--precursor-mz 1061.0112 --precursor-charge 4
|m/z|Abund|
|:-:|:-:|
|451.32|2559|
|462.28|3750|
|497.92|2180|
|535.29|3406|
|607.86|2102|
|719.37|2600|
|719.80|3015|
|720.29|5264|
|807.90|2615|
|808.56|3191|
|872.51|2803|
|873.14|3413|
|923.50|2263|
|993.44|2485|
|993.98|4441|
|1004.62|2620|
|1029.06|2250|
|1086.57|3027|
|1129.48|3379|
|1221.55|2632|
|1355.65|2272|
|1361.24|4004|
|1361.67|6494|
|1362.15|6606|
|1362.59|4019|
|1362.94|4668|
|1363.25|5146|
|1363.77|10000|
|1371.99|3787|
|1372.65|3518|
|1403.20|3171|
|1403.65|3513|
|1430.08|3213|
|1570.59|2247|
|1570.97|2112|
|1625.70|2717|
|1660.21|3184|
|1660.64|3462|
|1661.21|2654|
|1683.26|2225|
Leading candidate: [TMTpro]-K[TMTpro]ADYQAVDDEIEANLEEFDISEDDIDDGFRR
Est. probability: 90%
Competing matches: none found
Mods: a TMTpro tag on the N-terminus and a TMTpro tag on K1; Matched intensity: 30%; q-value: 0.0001; From protein: Calpain-2 catalytic subunit (CAPN2, P17655); Position in protein: 506-536
Ion assignments:
535.29  y4
993.44  y8
719.37  y12 2+
1371.99  y23 2+
1660.21  y28 2+
808.56  b2
923.50  b3
462.28  b3 2+
1086.57  b4
607.86  b5 2+
807.90  b9 2+
872.51  b10 2+
993.98  b12 2+
1029.06  b13 2+

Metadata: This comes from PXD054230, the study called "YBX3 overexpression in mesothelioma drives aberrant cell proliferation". The biological source of the sample is Homo sapiens. Proteins were subjected to digestion with trypsin. Tandem mass spectra were obtained on Orbitrap Fusion Lumos by means of CID fragmentation. Fragments were measured at unit resolution, so match them within 0.5 m/z.